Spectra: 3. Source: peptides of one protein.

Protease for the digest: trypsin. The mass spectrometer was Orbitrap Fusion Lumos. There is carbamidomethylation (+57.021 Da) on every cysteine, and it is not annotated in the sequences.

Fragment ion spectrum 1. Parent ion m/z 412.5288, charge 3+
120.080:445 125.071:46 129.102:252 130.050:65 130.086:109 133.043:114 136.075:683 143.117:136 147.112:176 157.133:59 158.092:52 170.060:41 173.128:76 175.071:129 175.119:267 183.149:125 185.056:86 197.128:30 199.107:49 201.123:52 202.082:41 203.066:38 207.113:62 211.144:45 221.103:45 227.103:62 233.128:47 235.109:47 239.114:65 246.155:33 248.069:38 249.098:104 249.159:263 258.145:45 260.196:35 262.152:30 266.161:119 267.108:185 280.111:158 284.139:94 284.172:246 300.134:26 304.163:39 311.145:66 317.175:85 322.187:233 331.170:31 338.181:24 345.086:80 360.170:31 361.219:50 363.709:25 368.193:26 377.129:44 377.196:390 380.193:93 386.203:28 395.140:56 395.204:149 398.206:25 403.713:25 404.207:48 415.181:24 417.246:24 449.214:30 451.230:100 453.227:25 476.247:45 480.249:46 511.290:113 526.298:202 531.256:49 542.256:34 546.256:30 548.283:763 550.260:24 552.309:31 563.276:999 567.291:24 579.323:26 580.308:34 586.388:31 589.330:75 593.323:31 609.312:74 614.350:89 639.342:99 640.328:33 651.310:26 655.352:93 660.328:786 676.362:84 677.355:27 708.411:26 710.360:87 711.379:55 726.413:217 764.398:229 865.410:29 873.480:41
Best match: DSCFSLIEHK, firm, 99%
Annotated peaks: 120.080 [imm(F)] | 129.102 [y1-H2O] | 130.086 [y1-NH3] | 133.043 [imm(C(cam))] | 147.112 [y1] | 175.071 [a2] | 185.056 [b2-H2O] | 203.066 [b2] | 207.113 [y3²⁺] | 266.161 [y2-H2O] | 284.172 [y2] | 345.086 [b3-H2O] | 363.709 [y6²⁺] | 395.204 [y3-H2O] | 526.298 [y4] | 726.413 [y6] | 873.480 [y7]

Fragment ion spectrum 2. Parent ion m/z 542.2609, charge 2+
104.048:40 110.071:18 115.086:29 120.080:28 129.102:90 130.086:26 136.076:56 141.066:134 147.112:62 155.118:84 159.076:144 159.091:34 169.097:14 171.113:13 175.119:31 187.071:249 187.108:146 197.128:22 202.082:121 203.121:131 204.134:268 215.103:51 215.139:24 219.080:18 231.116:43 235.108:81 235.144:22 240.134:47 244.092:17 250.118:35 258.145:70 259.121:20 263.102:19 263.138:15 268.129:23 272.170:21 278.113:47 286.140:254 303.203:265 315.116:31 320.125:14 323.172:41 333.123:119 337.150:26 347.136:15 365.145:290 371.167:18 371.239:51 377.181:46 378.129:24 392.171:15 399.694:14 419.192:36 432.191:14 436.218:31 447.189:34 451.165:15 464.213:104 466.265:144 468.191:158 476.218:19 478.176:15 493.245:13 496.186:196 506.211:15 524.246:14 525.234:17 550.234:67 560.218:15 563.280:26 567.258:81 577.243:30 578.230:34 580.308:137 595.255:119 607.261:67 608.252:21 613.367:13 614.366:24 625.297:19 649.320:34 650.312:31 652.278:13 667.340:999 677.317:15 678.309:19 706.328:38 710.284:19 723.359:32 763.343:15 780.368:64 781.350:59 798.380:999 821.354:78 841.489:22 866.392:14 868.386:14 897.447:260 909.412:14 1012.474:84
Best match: ADVMSNYVGK, firm, 99%
Annotated peaks: 129.102 [y1-H2O] | 130.086 [y1-NH3] | 136.076 [imm(Y)] | 147.112 [y1] | 159.076 [a2] | 187.071 [b2] | 187.108 [y2-NH3] | 202.082 [int SN] | 203.121 [int VM-CO] | 204.134 [y2] | 215.103 [int DV] | 219.080 [int MS] | 231.116 [int VM] | 235.144 [int YV-CO] | 250.118 [int NY-CO] | 258.145 [a3] | 263.138 [int YV] | 268.129 [b3-H2O] | 278.113 [int NY] | 286.140 [b3] | 303.203 [y3] | 333.123 [int MSN] | 347.136 [int SNY-H2O] | 365.145 [int SNY] | 377.181 [int NYV] | 399.694 [y7²⁺] | 432.191 [int VMSN] | 464.213 [int SNYV] | 466.265 [y4] | 496.186 [int MSNY] | 563.280 [y5-NH3] | 580.308 [y5] | 650.312 [y6-NH3] | 667.340 [y6] | 780.368 [y7-H2O] | 781.350 [y7-NH3] | 798.380 [y7] | 897.447 [y8] | 1012.474 [y9]

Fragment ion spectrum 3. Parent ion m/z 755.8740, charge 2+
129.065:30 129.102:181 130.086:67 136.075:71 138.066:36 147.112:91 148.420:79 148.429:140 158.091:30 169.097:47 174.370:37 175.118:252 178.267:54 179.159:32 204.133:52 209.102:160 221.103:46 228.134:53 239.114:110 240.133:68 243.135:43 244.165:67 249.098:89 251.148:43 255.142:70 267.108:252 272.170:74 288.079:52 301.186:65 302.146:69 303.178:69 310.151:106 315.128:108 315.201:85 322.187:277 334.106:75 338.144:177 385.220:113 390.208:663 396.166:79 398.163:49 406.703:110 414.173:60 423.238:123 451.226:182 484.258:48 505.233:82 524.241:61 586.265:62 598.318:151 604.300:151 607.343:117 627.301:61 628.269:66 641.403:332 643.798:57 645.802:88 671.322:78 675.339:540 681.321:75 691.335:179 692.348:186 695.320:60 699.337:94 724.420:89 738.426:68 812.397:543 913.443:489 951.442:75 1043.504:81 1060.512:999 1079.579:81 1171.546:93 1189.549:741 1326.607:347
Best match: IAHEFTHAVDASGR, firm, 99%
Annotated peaks: 158.091 [y1-NH3] | 175.118 [y1] | 209.102 [int AH] | 221.103 [int TH-H2O] | 239.114 [int TH] | 249.098 [int HE-H2O] | 267.108 [int HE] | 302.146 [y3-NH3] | 310.151 [int THA] | 322.187 [b3] | 338.144 [int AHE] | 390.208 [y4] | 396.166 [int HEF-H2O] | 406.703 [y8²⁺] | 414.173 [int HEF] | 451.226 [b4] | 505.233 [y5] | 604.300 [y6] | 675.339 [y7] | 699.337 [b6] | 812.397 [y8] | 913.443 [y9] | 1060.512 [y10] | 1171.546 [y11-H2O] | 1189.549 [y11] | 1326.607 [y12]

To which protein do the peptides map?
Peptidase M13 C-terminal domain-containing protein (g.26127, A0A1B6EU82, Cuerna arida).

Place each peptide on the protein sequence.
DSCFSLIEHK (283-292), ADVMSNYVGK (393-402), IAHEFTHAVDASGR (463-476).

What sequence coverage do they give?
34/633 residues (5%).